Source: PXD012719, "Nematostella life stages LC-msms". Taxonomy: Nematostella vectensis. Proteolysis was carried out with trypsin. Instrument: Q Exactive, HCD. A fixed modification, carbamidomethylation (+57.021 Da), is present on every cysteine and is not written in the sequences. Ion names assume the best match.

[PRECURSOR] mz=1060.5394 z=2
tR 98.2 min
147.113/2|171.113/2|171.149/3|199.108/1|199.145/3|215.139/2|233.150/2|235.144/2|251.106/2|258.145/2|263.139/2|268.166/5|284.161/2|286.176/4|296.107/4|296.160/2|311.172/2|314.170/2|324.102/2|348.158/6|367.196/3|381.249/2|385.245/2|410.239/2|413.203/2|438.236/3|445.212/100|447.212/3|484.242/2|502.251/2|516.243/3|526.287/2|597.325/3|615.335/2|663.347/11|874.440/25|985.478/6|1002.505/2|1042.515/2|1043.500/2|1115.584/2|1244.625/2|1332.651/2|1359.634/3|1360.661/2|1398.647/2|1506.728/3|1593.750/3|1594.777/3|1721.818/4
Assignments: y8 at 874.440, y6 at 663.347, y9-NH3 at 985.478, b3-H2O at 268.166, y16 at 1721.818, b3 at 286.176, y14 at 1593.750, y3 at 367.196, y12 at 1359.634, a2 at 171.149, y4 at 438.236, b2 at 199.145, y13 at 1506.728, y9 at 1002.505, y10 at 1115.584, y11 at 1244.625, y1 at 147.113, b4-H2O at 381.249, int. SIG at 258.145
Likeliest peptide: VVSIGASFDELQPNPQAGYK (99%)
PTMs: none; Formula: C95H146N24O31; Share of listed intensity explained: 35%; Backbone bonds with an ion: 14 of 19; From protein: Alanine--tRNA ligase (NEMVEDRAFT_v1g189992, A7SHU9); Residues: 692-711; Taxon: Nematostella vectensis